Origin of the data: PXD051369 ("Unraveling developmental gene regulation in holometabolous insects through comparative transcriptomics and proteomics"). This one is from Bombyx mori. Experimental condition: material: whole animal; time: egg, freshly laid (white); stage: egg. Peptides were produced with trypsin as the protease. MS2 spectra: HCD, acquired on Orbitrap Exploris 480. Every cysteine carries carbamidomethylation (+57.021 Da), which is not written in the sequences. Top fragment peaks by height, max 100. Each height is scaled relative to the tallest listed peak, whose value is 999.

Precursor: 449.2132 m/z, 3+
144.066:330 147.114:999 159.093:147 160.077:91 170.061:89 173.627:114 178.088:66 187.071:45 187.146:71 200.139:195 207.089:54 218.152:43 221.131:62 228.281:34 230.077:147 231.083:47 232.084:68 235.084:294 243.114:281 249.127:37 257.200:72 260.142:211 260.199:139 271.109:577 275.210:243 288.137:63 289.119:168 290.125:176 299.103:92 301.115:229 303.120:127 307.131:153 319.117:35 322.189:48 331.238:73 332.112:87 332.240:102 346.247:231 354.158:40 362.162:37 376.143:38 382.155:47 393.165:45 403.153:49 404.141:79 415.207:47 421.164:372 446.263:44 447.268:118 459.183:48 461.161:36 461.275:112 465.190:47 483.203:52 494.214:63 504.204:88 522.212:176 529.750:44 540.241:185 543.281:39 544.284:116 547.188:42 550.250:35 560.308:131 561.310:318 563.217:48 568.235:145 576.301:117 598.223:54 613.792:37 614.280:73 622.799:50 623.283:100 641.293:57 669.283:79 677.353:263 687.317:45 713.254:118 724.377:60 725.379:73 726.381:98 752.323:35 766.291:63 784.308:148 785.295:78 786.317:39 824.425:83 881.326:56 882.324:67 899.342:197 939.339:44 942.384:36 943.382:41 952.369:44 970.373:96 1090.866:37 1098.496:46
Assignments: 147.114 [y1+], 275.210 [y2+], 346.247 [y3+], 173.627 [y3++], 461.275 [y4+], 576.301 [y5+], 677.353 [y6+], 824.425 [y7+], 529.750 [y9++], 622.799 [y10++], 288.137 [b2+], 522.212 [b4+], 669.283 [b5+], 257.200 [y2-H2O+], 613.792 [y10-H2O++], 614.280 [y10-NH3++], 504.204 [b4-H2O+], 752.323 [b6-H2O+], 260.142 [a2+], 332.112 [internal TDD], 382.155 [internal D(-h2o)HF], 421.164 [internal WD(-h2o)H], 483.203 [internal D(-h2o)HFT], 568.235 [internal WD(-h2o)HF], 159.093 [imm W]
Putative IDs:
1) TWD(-h2o)HFTDDAKK (0.90)
Modified residues: dehydration on D3 | Theoretical neutral mass: 1344.6099 Da | Precursor error: +5.9 ppm | Explained intensity: 36% | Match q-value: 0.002 | Protein match: Egg-specific protein (693022, Q17219) | Measured neutral mass: 1344.618 Da | Stretches of unproven order: D3-H4